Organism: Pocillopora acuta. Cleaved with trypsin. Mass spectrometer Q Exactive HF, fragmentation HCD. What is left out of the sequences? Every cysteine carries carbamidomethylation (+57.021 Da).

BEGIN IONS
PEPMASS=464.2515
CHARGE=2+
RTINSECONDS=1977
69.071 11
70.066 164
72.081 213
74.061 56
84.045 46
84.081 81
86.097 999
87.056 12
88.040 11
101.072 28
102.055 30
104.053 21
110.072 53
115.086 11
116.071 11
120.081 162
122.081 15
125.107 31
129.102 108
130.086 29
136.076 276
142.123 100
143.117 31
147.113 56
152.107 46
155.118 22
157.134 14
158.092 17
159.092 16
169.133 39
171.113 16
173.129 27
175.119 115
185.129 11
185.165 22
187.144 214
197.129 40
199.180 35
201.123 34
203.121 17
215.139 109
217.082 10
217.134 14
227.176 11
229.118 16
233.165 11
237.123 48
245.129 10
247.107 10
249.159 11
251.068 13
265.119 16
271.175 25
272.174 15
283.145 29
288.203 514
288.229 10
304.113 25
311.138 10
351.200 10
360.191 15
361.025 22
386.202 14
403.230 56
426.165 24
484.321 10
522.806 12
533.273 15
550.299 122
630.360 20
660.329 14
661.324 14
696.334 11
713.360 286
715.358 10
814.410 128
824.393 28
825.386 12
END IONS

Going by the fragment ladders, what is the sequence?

Precursor record: m/z 464.2515 | charge 2+ | neutral mass 926.488 Da.

Beginning at water plus a proton (19.018), read the y ions from the C-terminus:
y1 175.119: +156.101 = R
y2 288.203: +113.084 = L/I
y3 403.230: +115.027 = D
y4 550.299: +147.069 = F
y5 713.360: +163.061 = Y
y6 814.410: +101.050 = T
What remains between the final y ion and the whole peptide (MH+)? 113.09 = L/I

Matched peptide: LTYFDIR. Calculated mass: 926.486 Da. These steps cannot tell L from I.

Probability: 99%
Annotation:
175.119 → y1
288.203 → y2
403.230 → y3
550.299 → y4
713.360 → y5
814.410 → y6
215.139 → b2
158.092 → y1-NH3
271.175 → y2-NH3
386.202 → y3-NH3
533.273 → y4-NH3
696.334 → y5-NH3
197.129 → b2-H2O
360.191 → b3-H2O
187.144 → a2
201.123 → int(DI-CO)
229.118 → int(DI)
237.123 → int(TY-CO)
247.107 → int(TY-H2O)
265.119 → int(TY)
283.145 → int(YF-CO)
311.138 → int(YF)
426.165 → int(YFD)
74.061 → immonium T
86.097 → immonium L/I
88.040 → immonium D
120.081 → immonium F
136.076 → immonium Y